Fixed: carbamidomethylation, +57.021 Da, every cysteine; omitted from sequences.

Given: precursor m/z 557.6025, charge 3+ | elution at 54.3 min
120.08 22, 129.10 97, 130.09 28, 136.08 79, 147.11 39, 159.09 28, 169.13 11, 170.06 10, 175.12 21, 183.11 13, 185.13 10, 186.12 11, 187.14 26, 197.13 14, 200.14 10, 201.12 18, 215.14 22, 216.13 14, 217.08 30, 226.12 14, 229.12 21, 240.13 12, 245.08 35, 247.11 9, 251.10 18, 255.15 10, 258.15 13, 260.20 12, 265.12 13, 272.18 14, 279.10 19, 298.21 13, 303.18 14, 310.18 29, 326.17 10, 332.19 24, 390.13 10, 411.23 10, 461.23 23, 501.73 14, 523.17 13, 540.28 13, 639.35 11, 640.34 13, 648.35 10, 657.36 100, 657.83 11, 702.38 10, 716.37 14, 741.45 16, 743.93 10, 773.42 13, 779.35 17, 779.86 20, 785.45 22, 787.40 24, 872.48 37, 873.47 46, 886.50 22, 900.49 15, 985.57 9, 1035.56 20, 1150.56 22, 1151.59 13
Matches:
  IDEYDYSKPVEGQK	99%
Precursor mass error: +1.3 ppm | Intensity explained: 44% | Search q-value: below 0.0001 | Measured neutral mass: 1669.786 Da | Order not fixed by the main ion series: E3-Y4, D5-Y6, P9-V10, G12-Q13
What each peak is: y1-H2O 129.10, y1-NH3 130.09, imm Y 136.08, y1 147.11, a2 201.12, b2 229.12, y2-NH3 258.15, internal PVE 326.17, y3 332.19, y4 461.23, internal DEYD 523.17, y6-H2O 639.35, y6 657.36, y13(2+) 779.35, y13(2+) isotope 779.86, y7 785.45, y8 872.48, y10 1150.56

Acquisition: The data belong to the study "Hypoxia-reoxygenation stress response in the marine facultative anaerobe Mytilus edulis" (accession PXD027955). The sample originates from Mytilus edulis. Enzyme: trypsin. Analysis was carried out on Q Exactive.